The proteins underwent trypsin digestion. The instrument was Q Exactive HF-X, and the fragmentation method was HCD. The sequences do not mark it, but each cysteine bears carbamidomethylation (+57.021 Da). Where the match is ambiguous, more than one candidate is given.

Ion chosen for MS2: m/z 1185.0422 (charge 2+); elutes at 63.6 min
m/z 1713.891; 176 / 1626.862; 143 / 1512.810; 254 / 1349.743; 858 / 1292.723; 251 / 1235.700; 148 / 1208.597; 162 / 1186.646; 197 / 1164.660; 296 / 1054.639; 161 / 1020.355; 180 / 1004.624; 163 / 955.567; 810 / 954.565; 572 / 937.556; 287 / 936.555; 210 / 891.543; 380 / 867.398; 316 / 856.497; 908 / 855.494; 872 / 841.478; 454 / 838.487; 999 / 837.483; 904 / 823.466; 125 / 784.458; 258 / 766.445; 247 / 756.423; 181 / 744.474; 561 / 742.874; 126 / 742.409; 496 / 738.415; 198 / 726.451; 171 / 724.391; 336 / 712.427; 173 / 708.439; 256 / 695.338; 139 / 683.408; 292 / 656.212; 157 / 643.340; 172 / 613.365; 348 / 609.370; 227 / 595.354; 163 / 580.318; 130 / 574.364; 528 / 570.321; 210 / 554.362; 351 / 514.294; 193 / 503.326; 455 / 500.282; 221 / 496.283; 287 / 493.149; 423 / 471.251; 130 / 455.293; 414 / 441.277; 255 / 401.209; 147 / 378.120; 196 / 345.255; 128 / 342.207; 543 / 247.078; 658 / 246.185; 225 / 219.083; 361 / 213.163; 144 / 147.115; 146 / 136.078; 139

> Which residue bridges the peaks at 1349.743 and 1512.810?
The match is tyrosine (Y): gap 163.067, residue mass 163.063.

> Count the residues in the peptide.
It has 22 residues.

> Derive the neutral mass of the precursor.
2368.070 Da, calculated as (m/z − 1.00728) × 2.

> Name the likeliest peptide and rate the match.
#1 DMMDYSNYGGACLFGLAGTVVK (0.90)

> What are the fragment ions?
y14 1349.743, b2 247.078, y8 744.474, y6 574.364, y5 503.326, b4 493.149, y9 891.543, a2 219.083, y11 1164.660, y15 1512.810, y13 1292.723, y2 246.185, b3 378.120, b8 1020.355, y17 1713.891, y10 1004.624, b5 656.212, y12 1235.700, y1 147.115, y16 1626.862, imm(Y) 136.078, y3 345.255

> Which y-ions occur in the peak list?
y1, y2, y3, y5, y6, y8, y9, y10, y11, y12, y13, y14, y15, y16 and y17.

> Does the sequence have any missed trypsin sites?
Zero missed sites.